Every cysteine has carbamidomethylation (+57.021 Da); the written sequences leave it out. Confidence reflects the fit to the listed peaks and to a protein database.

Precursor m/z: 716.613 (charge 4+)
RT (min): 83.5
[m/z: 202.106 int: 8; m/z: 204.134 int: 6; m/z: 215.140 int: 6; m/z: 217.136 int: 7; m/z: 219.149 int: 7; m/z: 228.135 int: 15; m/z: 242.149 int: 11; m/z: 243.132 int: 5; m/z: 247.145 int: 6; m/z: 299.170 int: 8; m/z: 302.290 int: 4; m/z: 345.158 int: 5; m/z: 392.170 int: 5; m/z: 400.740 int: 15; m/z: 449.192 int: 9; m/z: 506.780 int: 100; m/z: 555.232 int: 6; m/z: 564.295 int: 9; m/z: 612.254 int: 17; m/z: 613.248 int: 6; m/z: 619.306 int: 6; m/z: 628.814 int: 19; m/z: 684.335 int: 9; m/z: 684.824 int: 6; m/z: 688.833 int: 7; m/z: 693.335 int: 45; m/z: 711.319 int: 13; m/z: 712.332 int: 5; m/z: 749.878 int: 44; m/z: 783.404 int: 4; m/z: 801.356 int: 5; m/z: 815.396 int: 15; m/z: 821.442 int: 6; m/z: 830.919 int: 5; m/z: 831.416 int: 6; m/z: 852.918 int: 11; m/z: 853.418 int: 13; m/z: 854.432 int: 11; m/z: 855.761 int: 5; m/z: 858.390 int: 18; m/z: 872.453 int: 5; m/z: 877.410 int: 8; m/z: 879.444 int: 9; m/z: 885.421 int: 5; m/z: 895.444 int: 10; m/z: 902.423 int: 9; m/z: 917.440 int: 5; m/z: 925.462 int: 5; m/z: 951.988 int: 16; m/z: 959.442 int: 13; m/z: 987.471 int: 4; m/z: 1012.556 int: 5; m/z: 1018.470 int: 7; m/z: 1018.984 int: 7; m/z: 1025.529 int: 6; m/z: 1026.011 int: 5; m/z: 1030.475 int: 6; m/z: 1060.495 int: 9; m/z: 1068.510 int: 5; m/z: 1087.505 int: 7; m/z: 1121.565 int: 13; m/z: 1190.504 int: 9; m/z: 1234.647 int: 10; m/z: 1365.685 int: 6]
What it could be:
1. LNAFGLKFDDLMIEEDPDVAEAVRR - 99%
Molecular formula: C126H199N33O41S
Matched intensity: 51%
Protein match: Ubiquinol cytochrome c reductase subunit QCR7 (QCR, D8LK78)
Protein's organism: Ectocarpus siliculosus
Neutral mass: 2862.423 Da
Residues whose order the peaks leave open: L1-N2, F4-K7, F8-D10, P17-D18, V19-R25
What each peak is: y7++ (400.740), y9 (1012.556), y9++ (506.780), y10++ (564.295), y11++ (628.814), y12++ (693.335), y13++ (749.878), y14++ (815.396), y18++ (1060.495), y22+++ (855.761), y23+++ (879.444), b2 (228.135), b3 (299.170), b10 (1121.565), b11 (1234.647), b12 (1365.685), y12-H2O++ (684.335), y12-NH3++ (684.824), internal IE-CO (215.140), internal IE (243.132)

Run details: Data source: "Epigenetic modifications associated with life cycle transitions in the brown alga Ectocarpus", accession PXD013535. Material from Ectocarpus siliculosus was analysed. Sample details: strain: Ec32; material: histones from isolated nuclei; extract: acid-extracted histones, SDS-PAGE gel band, protease digest. Enzyme used for proteolysis: trypsin. MS2 spectra: HCD, acquired on Q Exactive HF-X.